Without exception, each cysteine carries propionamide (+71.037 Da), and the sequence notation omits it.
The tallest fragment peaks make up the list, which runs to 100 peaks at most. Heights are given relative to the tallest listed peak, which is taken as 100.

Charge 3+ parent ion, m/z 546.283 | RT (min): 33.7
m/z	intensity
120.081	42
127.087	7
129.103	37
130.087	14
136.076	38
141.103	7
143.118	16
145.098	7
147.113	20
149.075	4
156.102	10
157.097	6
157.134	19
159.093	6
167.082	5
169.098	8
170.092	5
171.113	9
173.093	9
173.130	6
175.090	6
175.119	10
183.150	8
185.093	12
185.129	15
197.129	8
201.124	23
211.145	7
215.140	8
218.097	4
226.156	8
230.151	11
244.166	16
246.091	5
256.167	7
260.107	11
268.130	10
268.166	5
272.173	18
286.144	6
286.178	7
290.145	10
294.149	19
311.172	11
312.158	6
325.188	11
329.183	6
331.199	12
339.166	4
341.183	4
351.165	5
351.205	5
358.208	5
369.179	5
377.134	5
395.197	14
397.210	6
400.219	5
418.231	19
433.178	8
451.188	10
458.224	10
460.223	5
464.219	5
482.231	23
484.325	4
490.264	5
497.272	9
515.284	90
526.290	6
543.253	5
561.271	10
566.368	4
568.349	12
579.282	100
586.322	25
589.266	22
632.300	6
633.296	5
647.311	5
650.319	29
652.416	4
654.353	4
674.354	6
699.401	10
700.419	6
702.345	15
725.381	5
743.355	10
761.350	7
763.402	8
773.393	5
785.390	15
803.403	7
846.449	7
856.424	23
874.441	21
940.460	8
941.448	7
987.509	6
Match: MQK[Lactyl]EITALAPSTM[Oxidation]K
Probability correct: 0.70
Alternative assignments: other 0.30
Measured neutral mass: 1635.827 Da
What each peak is: y1-H2O (129.103) | y1-NH3 (130.087) | y1 (147.113) | y2-CH4SO (230.151) | internal ALA (256.167) | b2 (260.107) | internal ITA-H2O (268.166) | internal ITA (286.178) | y5²⁺ (290.145) | y2 (294.149) | y3-CH4SO (331.199) | y3 (395.197) | y4-CH4SO (418.231) | internal PSTM[Oxidation] (433.178) | internal QK[Lactyl]E (458.224) | b3 (460.223) | y4-H2O (464.219) | y4 (482.231) | y5-CH4SO (515.284) | y5-H2O (561.271) | y5 (579.282) | y6-CH4SO (586.322) | b4 (589.266) | y6-H2O (632.300) | y6-NH3 (633.296) | y6 (650.319) | a5 (674.354) | y7-CH4SO (699.401) | b5 (702.345) | y7 (763.402) | b6-H2O (785.390) | b6 (803.403) | b7-H2O (856.424) | b7 (874.441) | b8 (987.509)

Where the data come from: Species of origin: Homo sapiens. The sample: material: primary hepatic stellate cells; treatment: vehicle (PBS); time: 1 h; extract: anti-His tag co-immunoprecipitation. Digestion protease: trypsin. Recorded with HCD fragmentation (instrument: Orbitrap Fusion).